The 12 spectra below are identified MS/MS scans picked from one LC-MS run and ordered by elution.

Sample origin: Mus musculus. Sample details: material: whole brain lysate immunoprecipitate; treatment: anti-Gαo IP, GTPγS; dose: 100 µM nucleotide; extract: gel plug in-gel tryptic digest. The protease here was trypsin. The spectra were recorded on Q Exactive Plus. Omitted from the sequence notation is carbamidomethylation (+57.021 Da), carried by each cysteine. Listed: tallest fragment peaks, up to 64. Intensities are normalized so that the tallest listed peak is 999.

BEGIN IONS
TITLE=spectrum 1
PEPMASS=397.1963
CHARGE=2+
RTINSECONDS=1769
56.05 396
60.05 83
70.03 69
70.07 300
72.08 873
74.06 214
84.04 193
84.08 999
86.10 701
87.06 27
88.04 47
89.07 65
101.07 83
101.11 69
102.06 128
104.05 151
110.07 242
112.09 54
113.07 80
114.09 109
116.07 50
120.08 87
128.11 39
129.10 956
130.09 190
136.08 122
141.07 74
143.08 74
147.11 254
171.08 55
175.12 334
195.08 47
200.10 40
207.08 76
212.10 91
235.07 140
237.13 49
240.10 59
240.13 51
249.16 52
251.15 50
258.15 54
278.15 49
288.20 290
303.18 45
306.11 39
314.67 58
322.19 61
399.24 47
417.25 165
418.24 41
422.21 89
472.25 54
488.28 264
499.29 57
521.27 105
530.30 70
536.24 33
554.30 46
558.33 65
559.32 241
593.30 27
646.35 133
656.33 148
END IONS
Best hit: M(+15.99)SAAELR
Posterior probability: 99%
Peak annotations: 86.10 is L/I immonium; 175.12 is y1; 288.20 is y2; 488.28 is y4; 559.32 is y5; 84.04 is E-H2O immonium; 417.25 is y3; 104.05 is M immonium; 235.07 is b2; 646.35 is y6; 102.06 is E immonium; 60.05 is S immonium; 207.08 is a2; 314.67 is y6-H2O(2+); 171.08 is b2-CH4SO; 112.09 is R-NH3 immonium; 399.24 is y3-H2O; 306.11 is b3

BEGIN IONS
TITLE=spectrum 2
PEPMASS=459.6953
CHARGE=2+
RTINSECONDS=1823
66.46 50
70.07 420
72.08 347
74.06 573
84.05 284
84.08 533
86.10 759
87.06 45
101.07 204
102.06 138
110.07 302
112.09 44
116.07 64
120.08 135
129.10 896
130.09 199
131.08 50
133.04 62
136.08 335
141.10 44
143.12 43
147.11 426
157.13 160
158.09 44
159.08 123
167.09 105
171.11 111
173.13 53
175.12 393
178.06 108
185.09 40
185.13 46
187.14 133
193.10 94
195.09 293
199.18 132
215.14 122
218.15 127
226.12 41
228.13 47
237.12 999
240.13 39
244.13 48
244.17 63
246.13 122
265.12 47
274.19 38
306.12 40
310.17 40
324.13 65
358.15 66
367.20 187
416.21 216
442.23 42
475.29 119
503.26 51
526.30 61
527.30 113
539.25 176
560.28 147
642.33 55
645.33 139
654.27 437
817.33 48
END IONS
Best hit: TYDGDGYK
Posterior probability: 99%
Peak annotations: 237.12 is a2; 129.10 is y1-H2O; 74.06 is a1; 84.08 is K-NH3 immonium; 654.27 is y6; 147.11 is y1; 136.08 is Y immonium; 130.09 is y1-NH3; 367.20 is y3; 539.25 is y5; 817.33 is y7; 265.12 is b2; 310.17 is y2

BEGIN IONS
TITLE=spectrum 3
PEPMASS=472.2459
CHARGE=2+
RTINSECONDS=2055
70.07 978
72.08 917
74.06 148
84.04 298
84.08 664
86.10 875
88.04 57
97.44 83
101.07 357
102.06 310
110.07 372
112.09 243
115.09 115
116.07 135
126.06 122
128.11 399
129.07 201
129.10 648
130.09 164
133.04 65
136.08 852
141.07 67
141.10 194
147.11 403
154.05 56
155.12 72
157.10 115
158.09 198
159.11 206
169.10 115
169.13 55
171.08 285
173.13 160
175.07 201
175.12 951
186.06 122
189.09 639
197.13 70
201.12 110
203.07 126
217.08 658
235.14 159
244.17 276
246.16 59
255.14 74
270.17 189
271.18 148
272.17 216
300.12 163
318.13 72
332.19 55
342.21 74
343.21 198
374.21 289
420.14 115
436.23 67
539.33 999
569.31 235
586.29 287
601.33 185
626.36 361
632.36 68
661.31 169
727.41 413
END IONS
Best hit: SETSPVAPR
Posterior probability: 99%
Peak annotations: 539.33 is y5; 70.07 is P immonium; 175.12 is y1; 72.08 is V immonium; 217.08 is b2; 189.09 is a2; 727.41 is y7; 626.36 is y6; 102.06 is E immonium; 84.04 is E-H2O immonium; 112.09 is R-NH3 immonium; 272.17 is y2; 158.09 is y1-NH3; 343.21 is y3; 270.17 is y5(2+); 300.12 is b3-H2O; 74.06 is T immonium; 255.14 is y2-NH3; 318.13 is b3

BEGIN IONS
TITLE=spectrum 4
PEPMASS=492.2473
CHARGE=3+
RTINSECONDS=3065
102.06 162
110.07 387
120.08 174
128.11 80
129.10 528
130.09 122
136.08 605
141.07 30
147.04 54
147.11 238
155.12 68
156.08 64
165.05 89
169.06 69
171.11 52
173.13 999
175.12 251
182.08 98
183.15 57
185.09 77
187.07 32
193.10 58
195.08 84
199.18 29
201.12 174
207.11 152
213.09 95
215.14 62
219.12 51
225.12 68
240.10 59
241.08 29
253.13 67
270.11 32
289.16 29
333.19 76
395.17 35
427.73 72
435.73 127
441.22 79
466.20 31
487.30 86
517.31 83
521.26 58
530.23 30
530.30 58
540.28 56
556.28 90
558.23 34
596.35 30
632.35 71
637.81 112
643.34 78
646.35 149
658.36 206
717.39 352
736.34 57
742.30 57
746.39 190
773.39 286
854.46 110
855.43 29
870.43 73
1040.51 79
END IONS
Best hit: TVYAGEHAEAIASR
Posterior probability: 99%
Peak annotations: 173.13 is a2; 136.08 is Y immonium; 110.07 is H immonium; 717.39 is y7; 175.12 is y1; 201.12 is b2; 102.06 is E immonium; 646.35 is y6; 637.81 is y12(2+); 854.46 is y8; 556.28 is y11(2+); 517.31 is y5; 1040.51 is y10; 333.19 is y3; 427.73 is y8(2+); 169.06 is int. GE-H2O; 395.17 is int. AGEH; 187.07 is int. GE

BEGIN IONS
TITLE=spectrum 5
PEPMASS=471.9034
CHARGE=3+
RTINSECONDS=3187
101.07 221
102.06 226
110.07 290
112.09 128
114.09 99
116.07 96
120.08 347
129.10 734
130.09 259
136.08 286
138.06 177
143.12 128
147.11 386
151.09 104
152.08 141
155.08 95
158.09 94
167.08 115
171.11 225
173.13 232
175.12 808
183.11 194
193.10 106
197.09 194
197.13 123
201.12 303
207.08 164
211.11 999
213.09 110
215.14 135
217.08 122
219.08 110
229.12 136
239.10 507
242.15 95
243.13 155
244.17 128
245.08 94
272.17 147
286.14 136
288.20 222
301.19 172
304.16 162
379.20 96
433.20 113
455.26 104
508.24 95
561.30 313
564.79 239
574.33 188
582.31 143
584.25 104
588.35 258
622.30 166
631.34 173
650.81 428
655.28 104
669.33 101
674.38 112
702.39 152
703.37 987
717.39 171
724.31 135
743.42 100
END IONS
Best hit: LGDLEEAPERER
Posterior probability: 98%
Peak annotations: 175.12 is y1; 650.81 is y11(2+); 564.79 is y9(2+); 102.06 is E immonium; 171.11 is b2; 622.30 is y10(2+); 304.16 is y2; 286.14 is b3; 143.12 is a2; 112.09 is R-NH3 immonium; 669.33 is y5-NH3; 379.20 is y6(2+); 508.24 is y8(2+); 158.09 is y1-NH3

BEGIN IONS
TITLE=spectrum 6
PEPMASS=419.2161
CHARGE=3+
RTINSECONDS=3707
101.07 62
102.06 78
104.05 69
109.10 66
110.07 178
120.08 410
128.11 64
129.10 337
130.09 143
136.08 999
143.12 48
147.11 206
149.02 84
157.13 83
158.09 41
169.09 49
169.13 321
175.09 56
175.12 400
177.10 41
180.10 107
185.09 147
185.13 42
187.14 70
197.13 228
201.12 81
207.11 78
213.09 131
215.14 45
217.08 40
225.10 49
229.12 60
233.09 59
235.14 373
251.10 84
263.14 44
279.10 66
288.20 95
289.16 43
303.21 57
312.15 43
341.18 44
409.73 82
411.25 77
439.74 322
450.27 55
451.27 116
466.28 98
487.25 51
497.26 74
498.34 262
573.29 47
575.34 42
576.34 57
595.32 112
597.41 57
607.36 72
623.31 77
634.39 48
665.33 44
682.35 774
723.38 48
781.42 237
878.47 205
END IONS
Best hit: VYDPVSEYKR
Posterior probability: 99%
Peak annotations: 136.08 is Y immonium; 682.35 is y5; 175.12 is y1; 235.14 is a2; 439.74 is y7(2+); 169.13 is int. PV-CO; 781.42 is y6; 197.13 is int. PV; 878.47 is y7; 185.09 is int. DP-CO; 213.09 is int. DP; 595.32 is y4; 466.28 is y3; 251.10 is int. YD-CO; 102.06 is E immonium; 497.26 is y8(2+); 279.10 is int. YD; 665.33 is y5-NH3; 263.14 is b2; 289.16 is y4-H2O(2+); 312.15 is int. DPV; 158.09 is y1-NH3; 217.08 is int. SE

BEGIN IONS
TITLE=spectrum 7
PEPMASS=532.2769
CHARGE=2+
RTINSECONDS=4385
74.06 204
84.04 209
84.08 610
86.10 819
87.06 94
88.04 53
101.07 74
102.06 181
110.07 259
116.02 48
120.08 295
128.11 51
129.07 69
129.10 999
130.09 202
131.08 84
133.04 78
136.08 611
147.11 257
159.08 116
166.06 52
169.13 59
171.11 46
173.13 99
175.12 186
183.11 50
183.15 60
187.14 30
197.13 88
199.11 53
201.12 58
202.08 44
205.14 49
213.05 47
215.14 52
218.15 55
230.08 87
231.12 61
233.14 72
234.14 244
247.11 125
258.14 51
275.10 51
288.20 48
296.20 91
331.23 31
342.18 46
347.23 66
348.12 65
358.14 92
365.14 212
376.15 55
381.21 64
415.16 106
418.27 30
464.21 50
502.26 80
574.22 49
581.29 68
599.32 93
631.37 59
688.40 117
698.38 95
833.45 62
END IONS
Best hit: (-17.03)-QYTGVNAISK
Posterior probability: 99%
Peak annotations: 129.10 is y1-H2O; 86.10 is L/I immonium; 136.08 is Y immonium; 84.08 is K-NH3 immonium; 147.11 is y1; 234.14 is y2; 84.04 is a1; 74.06 is T immonium; 130.09 is y1-NH3; 247.11 is a2; 688.40 is y7; 415.16 is b4-H2O; 87.06 is N immonium; 358.14 is b3-H2O; 101.07 is Q immonium; 347.23 is y3; 631.37 is y6; 376.15 is b3; 275.10 is b2; 258.14 is y5-NH3(2+); 342.18 is int. GVNA; 418.27 is y4

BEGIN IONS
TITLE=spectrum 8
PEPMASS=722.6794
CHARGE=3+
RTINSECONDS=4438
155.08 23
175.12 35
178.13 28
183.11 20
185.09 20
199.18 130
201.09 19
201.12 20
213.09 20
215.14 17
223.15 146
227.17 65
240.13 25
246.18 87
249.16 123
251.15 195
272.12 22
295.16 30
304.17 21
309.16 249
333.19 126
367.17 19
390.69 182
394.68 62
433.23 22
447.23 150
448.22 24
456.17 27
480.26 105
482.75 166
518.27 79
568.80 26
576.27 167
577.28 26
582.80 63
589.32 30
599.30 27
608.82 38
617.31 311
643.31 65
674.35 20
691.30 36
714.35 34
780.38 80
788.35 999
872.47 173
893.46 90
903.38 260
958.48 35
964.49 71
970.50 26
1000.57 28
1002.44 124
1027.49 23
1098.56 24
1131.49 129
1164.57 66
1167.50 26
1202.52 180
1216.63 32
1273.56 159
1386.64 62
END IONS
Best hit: HLATGHYLAAEVDPDQDASR
Posterior probability: 99%
Peak annotations: 788.35 is y7; 617.31 is b6; 903.38 is y8; 309.16 is b6(2+); 251.15 is b2; 390.69 is b7(2+); 1202.52 is y11; 576.27 is y5; 482.75 is b9(2+); 1273.56 is y12; 447.23 is b8(2+); 223.15 is a2; 1131.49 is y10; 333.19 is y3; 1002.44 is y9; 480.26 is b5; 893.46 is b8; 780.38 is b7; 518.27 is b10(2+); 964.49 is b9; 1164.57 is b11; 582.80 is b11(2+); 394.68 is y7(2+); 1386.64 is y13; 691.30 is y6; 175.12 is y1; 589.32 is a6; 456.17 is int. DPDQ; 599.30 is b6-H2O; 448.22 is y4; 272.12 is int. AAE; 304.17 is b3-H2O; 185.09 is int. DP-CO; 213.09 is int. DP; 201.09 is int. AE; 367.17 is int. ATGH

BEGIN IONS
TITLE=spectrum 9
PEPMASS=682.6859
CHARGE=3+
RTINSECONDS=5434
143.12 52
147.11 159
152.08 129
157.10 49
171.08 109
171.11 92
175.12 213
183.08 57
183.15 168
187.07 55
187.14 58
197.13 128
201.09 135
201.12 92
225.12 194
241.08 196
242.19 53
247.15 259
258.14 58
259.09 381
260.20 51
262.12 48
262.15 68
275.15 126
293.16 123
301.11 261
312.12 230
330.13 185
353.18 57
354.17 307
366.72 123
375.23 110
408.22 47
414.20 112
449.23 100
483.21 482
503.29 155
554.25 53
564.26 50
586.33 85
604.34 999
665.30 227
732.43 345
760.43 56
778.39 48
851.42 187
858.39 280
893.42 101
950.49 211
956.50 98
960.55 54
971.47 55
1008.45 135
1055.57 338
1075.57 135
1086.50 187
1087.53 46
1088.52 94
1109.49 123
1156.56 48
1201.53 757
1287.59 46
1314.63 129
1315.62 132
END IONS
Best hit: LQDRDTEIDDLKTQLSR
Posterior probability: 99%
Peak annotations: 604.34 is y5; 1201.53 is b10; 732.43 is y6; 858.39 is b7; 175.12 is y1; 225.12 is b2-NH3; 1086.50 is b9; 503.29 is y4; 1075.57 is y9; 1315.62 is b11 13C; 1314.63 is b11; 366.72 is y6(2+); 375.23 is y3; 586.33 is y5-H2O; 262.15 is y2; 971.47 is b8; 960.55 is y8

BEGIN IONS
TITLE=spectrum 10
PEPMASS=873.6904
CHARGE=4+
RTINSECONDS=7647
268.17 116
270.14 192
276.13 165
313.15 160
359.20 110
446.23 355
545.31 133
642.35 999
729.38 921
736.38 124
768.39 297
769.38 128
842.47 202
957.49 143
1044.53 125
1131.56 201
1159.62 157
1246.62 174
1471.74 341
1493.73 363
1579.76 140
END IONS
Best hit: SSPGLYTAPVQDSLQPTAVSPTYSSDISPVSPSR
Posterior probability: 90%
Peak annotations: 642.35 is y6; 729.38 is y7; 446.23 is y4; 842.47 is y8; 1131.56 is y11; 270.14 is int. TAP; 957.49 is y9; 1579.76 is y15; 545.31 is y5; 1044.53 is y10; 268.17 is int. PGL; 359.20 is y3

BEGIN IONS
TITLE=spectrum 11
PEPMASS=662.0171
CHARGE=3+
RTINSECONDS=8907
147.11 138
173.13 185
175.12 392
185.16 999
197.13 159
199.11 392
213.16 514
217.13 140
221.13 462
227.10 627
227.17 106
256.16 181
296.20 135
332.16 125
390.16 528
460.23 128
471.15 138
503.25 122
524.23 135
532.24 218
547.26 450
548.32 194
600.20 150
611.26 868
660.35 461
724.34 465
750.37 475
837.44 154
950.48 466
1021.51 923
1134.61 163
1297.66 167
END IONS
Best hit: VLTFPEYIASLSDSGTKR
Posterior probability: 90%
Peak annotations: 185.16 is a2; 1021.51 is y10; 227.10 is int. PE; 390.16 is int. PEY; 213.16 is b2; 750.37 is y7; 950.48 is y9; 199.11 is int. PE-CO; 175.12 is y1; 548.32 is y5; 1297.66 is y12; 1134.61 is y11; 296.20 is b3-H2O; 503.25 is int. PEYI

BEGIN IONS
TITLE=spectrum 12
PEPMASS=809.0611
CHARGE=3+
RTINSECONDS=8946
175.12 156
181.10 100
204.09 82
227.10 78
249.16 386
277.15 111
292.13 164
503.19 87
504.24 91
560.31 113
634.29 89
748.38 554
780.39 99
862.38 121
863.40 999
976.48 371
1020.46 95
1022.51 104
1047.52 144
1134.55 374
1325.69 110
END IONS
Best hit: IYPEEM(+15.99)IQTGISAIDGMNSIAR
Posterior probability: 90%
Peak annotations: 863.40 is y8; 748.38 is y7; 249.16 is a2; 1134.55 is y11; 976.48 is y9; 175.12 is y1; 1047.52 is y10; 560.31 is y5; 277.15 is b2; 1020.46 is b8; 227.10 is int. PE